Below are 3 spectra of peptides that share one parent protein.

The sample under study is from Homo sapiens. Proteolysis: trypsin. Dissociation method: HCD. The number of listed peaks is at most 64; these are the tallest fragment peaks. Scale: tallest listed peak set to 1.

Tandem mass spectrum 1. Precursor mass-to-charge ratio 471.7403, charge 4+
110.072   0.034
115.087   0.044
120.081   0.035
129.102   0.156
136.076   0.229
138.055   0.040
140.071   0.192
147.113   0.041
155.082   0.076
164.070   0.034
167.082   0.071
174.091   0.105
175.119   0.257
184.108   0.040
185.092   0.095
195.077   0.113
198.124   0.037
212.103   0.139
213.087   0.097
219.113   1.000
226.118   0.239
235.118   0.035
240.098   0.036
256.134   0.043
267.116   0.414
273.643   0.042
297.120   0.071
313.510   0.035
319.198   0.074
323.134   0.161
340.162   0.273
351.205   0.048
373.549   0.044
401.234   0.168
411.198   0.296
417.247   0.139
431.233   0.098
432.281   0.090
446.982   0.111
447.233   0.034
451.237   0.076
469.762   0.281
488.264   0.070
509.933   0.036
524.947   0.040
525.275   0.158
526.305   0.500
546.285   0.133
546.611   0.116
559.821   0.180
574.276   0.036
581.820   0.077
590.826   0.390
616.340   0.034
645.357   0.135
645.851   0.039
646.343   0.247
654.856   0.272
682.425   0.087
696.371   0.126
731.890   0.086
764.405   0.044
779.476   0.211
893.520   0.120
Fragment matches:
imm. H 110.07
y1 175.12
b2-H2O 212.10
b2-NH3 213.09
y7^3 313.51
b3-H2O 340.16
y8^3 351.21
y6^2 401.23
b4-H2O 411.20
y3 417.25
y7^2 469.76
y8^2 526.31
y4 546.29
y9-H2O^2 581.82
y9^2 590.83
y5 645.36
y10-H2O^2 645.85
y10-NH3^2 646.34
y10^2 654.86
Candidates: {"QTQAM[+15.9949]QELHRVELER": "99%"}

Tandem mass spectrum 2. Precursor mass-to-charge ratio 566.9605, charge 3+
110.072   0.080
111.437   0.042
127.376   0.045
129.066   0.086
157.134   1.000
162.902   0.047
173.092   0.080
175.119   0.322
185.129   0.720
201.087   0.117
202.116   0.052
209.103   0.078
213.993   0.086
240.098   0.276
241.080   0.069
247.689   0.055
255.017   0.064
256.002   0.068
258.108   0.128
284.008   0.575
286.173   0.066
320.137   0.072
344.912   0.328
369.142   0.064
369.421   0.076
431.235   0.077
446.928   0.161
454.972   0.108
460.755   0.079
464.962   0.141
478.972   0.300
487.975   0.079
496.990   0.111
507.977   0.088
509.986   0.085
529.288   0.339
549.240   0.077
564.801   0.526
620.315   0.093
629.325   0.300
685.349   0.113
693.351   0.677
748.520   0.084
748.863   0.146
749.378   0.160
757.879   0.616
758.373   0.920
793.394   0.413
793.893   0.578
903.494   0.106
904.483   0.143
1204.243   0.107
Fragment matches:
imm. H 110.07
a2 157.13
internal AE-CO 173.09
y1 175.12
b2 185.13
internal AE 201.09
internal AH 209.10
internal EQ-H2O 240.10
internal EQ 258.11
a3 286.17
y3 431.24
y7^2 460.76
y8^2 529.29
y9^2 564.80
y10-H2O^2 620.32
y10^2 629.33
y11^2 693.35
y12-H2O^2 748.86
y12^2 757.88
y13^2 793.39
y13^2 isotope 793.89
Candidates: {"LAEQEAHYAVRQQR": "99%"}

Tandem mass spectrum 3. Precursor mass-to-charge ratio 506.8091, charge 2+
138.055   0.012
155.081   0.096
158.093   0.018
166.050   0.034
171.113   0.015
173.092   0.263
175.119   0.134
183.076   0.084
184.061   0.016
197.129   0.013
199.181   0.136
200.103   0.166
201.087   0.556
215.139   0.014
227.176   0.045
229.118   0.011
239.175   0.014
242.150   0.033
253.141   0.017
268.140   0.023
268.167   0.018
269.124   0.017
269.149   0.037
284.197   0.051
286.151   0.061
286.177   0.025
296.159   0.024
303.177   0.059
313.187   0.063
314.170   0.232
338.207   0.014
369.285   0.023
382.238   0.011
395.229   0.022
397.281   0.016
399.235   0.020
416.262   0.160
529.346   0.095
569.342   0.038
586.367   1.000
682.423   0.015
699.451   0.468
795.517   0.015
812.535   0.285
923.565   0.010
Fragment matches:
y1-NH3 158.09
internal LG 171.11
a2 173.09
y1 175.12
b2-H2O 183.08
b2-NH3 184.06
internal LL-CO 199.18
b2 201.09
internal LL 227.18
internal IQ 242.15
internal LLG 284.20
y2-NH3 286.15
a3 286.18
b3-H2O 296.16
y2 303.18
b3 314.17
internal LLGL 397.28
y3-NH3 399.24
y3 416.26
y4 529.35
y5-NH3 569.34
y5 586.37
y6-NH3 682.42
y6 699.45
y7 812.54
Candidates: {"AQ[+0.9840]LLGLIQR": "98%"}

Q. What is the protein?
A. GTPase IMAP family member 4 (GIMAP4, Q9NUV9).

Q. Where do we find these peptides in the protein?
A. AQLLGLIQR (203-211), QTQAMQELHRVELER (236-250), LAEQEAHYAVRQQR (283-296).

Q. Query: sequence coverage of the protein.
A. Covered residues: 38/329 (12%).